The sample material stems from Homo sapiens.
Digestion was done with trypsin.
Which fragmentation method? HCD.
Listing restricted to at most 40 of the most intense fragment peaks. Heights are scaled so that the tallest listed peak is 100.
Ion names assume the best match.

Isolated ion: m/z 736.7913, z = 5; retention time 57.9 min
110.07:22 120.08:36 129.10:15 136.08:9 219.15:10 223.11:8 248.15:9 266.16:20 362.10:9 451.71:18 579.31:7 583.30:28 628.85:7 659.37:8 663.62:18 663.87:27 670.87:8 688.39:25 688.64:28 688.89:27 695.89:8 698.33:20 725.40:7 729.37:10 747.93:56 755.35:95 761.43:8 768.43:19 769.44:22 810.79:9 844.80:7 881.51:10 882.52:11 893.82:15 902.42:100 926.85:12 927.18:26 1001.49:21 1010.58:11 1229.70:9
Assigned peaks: 583.30 (y4); 698.33 (y5); 755.35 (y6); 902.42 (y7); 451.71 (y7 2+); 1001.49 (y8); 729.37 (y17 3+); 266.16 (b2); 769.44 (b7); 882.52 (b8); 747.93 (b13 2+); 761.43 (b19 3+); 844.80 (b21 3+); 893.82 (b22 3+); 926.85 (b23 3+); 248.15 (b2-H2O); 110.07 (imm. H); 120.08 (imm. F); 136.08 (imm. Y); 927.18 (b23 3+ isotope)
Call: HKALGYVLDRIIDQRFEKVSYFVFGDFNFR
Est. probability: 90%
PTMs: none; Taxon: Homo sapiens; Precursor neutral mass: 3678.920 Da; Order not shown by the fragments: H1-K2, A3-V7, D9-D13, Q14-V19, S20-Y21, F27-R30